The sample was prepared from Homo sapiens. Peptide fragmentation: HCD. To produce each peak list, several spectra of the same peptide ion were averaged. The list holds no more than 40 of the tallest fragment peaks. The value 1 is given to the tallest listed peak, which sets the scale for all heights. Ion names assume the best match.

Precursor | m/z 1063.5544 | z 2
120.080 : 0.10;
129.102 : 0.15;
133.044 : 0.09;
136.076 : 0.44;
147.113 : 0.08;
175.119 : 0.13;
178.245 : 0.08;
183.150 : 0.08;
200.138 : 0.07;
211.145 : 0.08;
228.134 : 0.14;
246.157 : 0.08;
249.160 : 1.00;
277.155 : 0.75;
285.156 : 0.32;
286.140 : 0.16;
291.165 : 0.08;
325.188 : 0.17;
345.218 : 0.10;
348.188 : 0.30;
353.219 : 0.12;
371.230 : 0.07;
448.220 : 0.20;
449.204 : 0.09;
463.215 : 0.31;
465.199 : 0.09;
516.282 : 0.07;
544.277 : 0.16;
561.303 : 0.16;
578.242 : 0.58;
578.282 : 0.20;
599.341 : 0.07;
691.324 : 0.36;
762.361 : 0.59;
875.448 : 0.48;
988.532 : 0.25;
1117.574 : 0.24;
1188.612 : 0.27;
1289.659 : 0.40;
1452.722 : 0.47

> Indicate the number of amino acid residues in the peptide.
Residue count: 20.

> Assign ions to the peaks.
y1 (147.113) | y3 (291.165) | y4 (348.188) | y5 (463.215) | y6 (578.242) | y7 (691.324) | y8 (762.361) | y9 (875.448) | y10 (988.532) | y11 (1117.574) | y12 (1188.612) | y13 (1289.659) | y14 (1452.722) | b2 (277.155) | b5 (561.303) | y1-H2O (129.102) | b5-NH3 (544.277) | a2 (249.160) | IN-CO internal (200.138) | IN internal (228.134) | ING internal (285.156) | NGIY internal (448.220) | YTAE internal (465.199) | Y immonium (136.076)

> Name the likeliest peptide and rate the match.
{"YIINGIYTAEILAIDDGSGK": "99%"}

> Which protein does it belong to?
Desmoglein-4 (DSG4, Q86SJ6), residues 458 to 477.

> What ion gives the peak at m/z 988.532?
The annotation at m/z 988.532 is y10, which stands for the last 10 residues (ILAIDDGSGK), charge 1+.